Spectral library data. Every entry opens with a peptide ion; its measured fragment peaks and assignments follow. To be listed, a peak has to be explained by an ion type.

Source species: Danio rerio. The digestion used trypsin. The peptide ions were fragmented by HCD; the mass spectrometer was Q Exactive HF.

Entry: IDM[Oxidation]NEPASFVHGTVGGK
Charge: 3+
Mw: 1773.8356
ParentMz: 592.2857
peak_mz: [110.0720, 120.0814, 129.1028, 130.0869, 141.1023, 147.1125, 169.0981, 201.1242, 204.1348, 216.0989, 226.0834, 229.1187, 244.0940, 256.1290, 261.1557, 262.0860, 263.0702, 328.1798, 377.1096, 391.1277, 494.7644, 502.2667, 506.1543, 518.2941, 530.2850, 569.8029, 578.8098, 634.3273, 655.3555, 700.3497, 754.4206, 831.3801, 831.8812, 901.4879, 988.5243, 1156.6095]
i: [66.4, 26.5, 53.5, 16.6, 11.7, 27.8, 9.9, 32.6, 11.6, 8.3, 8.6, 20.9, 12.2, 7.7, 23.9, 18.3, 20.5, 15.4, 9.9, 13.9, 16.5, 8.2, 10.2, 32.6, 11.8, 12.7, 100.0, 22.8, 44.9, 14.6, 9.7, 9.5, 11.8, 12.6, 22.3, 53.6]
ion: ["Imm-H", "Imm-F", "y_1-H2O", "y_1-NH3", "PA-CO internal", "y_1", "PA internal", "a_2", "y_2", "NE-CO internal", "NE-H2O internal", "b_2", "NE internal", "PAS internal", "y_3", "M[Oxidation]N internal", "DM[Oxidation] internal", "y_7++", "DM[Oxidation]N internal", "M[Oxidation]NE internal", "y_10++", "PASFV internal", "DM[Oxidation]NE internal", "y_6", "y_11++", "y_12-H2O++", "y_12++", "y_13-H2O++", "y_7", "y_14++", "y_8", "y_16++", "y_16++ 13C", "y_9", "y_10", "y_12"]
Certainty: confident, 99%

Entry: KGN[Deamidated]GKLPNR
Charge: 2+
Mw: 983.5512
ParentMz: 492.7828
peak_mz: [175.1193, 186.1246, 283.1407, 301.1510, 386.2161, 400.2265, 428.7373, 483.7826, 499.3020, 684.4182, 799.4479, 856.4667]
i: [84.9, 16.6, 9.5, 66.7, 31.2, 21.7, 19.8, 29.5, 17.5, 100.0, 34.9, 80.1]
ion: ["y_1", "b_2", "b_3-H2O", "b_3", "y_3", "y_7++", "y_8++", "precursor-H2O++", "y_4", "y_6", "y_7", "y_8"]
Certainty: confident, 99%